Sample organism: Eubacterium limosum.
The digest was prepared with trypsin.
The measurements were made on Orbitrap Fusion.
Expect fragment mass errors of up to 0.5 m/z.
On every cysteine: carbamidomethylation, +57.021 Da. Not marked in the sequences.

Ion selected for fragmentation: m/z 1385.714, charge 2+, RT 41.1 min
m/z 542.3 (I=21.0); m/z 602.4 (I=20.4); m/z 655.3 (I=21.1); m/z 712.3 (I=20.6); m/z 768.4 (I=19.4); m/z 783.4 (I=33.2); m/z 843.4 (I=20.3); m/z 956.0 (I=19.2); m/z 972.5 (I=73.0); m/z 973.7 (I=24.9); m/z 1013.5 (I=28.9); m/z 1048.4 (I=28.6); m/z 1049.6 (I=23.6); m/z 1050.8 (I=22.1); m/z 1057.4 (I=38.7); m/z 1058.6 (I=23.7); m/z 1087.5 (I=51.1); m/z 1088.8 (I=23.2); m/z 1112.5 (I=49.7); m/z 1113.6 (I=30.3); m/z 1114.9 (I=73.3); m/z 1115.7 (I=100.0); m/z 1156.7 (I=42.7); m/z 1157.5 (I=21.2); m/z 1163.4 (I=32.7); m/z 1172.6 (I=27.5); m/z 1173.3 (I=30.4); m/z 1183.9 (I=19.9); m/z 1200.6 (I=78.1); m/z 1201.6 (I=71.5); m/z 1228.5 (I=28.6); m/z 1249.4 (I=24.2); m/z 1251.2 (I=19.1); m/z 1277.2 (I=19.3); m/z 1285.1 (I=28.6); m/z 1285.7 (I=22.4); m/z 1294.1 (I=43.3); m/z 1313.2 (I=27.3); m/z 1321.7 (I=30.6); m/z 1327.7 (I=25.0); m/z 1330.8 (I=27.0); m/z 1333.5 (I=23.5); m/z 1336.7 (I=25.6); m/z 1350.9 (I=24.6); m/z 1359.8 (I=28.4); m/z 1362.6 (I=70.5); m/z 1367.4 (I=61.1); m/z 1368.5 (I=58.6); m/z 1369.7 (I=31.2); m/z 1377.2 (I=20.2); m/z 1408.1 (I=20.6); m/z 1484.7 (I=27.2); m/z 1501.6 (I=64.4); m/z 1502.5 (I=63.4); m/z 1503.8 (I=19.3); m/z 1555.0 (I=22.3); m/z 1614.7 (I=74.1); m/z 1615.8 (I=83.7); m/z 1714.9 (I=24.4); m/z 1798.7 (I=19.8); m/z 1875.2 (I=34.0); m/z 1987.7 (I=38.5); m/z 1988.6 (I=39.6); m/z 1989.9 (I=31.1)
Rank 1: AILEDIQNCVLDGELDEIKDLVQK, probability 99%
Mods: only the fixed ones | Chemical formula: C119H200N30O43S | Monoisotopic mass: 2769.4106 Da | Share of listed intensity explained: 45% | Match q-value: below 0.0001 | Observed mass: 2769.413 Da | Order taken from the database: A1-I2, L3-E4, N8-C9, D12-E14, I18-K19, D20-K24
Annotated peaks:
  542.3 b5
  602.4 y5
  655.3 b6
  712.3 y6-H2O
  783.4 b7
  843.4 y7
  972.5 y8
  973.7 y8 isotope
  1057.4 b9
  1087.5 y9
  1114.9 y19^2
  1172.6 y20^2
  1200.6 y10
  1201.6 y10 isotope
  1294.1 y22^2
  1484.7 y13-NH3
  1501.6 y13
  1502.5 y13 isotope
  1614.7 y14
  1615.8 y14 isotope
  1798.7 b16
  1987.7 y17
  1988.6 y17 isotope